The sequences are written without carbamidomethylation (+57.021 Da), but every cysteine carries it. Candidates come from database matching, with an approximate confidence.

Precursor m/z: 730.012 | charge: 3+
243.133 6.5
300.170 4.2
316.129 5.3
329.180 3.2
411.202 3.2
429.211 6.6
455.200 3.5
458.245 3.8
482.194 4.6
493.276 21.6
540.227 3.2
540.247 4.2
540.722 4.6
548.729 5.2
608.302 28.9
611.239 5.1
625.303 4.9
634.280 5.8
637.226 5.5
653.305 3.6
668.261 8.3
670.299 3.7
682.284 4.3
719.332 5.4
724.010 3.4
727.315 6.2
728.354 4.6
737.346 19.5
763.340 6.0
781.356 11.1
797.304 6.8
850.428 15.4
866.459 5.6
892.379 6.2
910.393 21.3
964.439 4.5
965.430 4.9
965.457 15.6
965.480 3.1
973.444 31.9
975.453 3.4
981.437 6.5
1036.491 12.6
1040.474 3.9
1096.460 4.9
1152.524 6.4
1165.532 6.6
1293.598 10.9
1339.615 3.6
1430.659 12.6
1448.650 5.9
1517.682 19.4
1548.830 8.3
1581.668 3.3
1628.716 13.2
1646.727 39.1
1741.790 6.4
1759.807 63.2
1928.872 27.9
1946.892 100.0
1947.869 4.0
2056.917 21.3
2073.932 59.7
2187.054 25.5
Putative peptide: IEWLESHQEADIEDFQAK - about even or IEWLESHQEADLEDFQAK - about even
Annotation, assuming the first: 243.133: b2; 300.170: internal-WL; 316.129: internal-EW; 329.180: y3-NH3; 411.202: b3-H2O; 429.211: b3; 493.276: y4; 608.302: y5; 719.332: y6-H2O; 724.010: precursor-H2O(3+); 737.346: y6; 850.428: y7; 964.439: y16-H2O(2+); 965.457: y8; 973.444: y16(2+); 1036.491: y9; 1152.524: b9; 1165.532: y10; 1293.598: y11; 1430.659: y12; 1517.682: y13; 1628.716: y14-H2O; 1646.727: y14; 1741.790: y15-H2O; 1759.807: y15; 1928.872: y16-NH3; 2056.917: y17-H2O

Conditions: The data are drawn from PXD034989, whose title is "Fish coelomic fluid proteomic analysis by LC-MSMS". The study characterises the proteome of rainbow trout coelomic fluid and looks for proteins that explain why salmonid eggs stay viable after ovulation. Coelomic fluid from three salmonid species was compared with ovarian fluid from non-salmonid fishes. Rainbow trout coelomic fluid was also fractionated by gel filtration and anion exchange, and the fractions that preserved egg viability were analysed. The peptides result from digestion with trypsin. Acquisition was done on timsTOF Pro.